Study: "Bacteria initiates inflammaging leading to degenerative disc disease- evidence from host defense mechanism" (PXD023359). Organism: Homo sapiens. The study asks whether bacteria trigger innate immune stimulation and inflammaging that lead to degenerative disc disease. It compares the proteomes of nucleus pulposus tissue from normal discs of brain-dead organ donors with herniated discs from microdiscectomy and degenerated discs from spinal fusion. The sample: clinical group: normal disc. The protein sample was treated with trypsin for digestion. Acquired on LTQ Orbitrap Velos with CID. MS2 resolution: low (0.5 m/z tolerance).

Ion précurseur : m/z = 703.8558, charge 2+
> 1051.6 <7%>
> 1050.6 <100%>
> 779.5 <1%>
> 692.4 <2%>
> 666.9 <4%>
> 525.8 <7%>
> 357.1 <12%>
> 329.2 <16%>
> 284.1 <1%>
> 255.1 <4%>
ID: (cam)-WLPSSSPVTGYR 0.40
Peak labels:
> 1051.6 <7%> "unknown"
> 1050.6 <100%> "y10"
> 779.5 <1%> "y7"
> 692.4 <2%> "y6"
> 666.9 <4%> "unknown"
> 525.8 <7%> "y10++"
> 357.1 <12%> "b2"
> 329.2 <16%> "a2"
> 284.1 <1%> "unknown"
> 255.1 <4%> "unknown"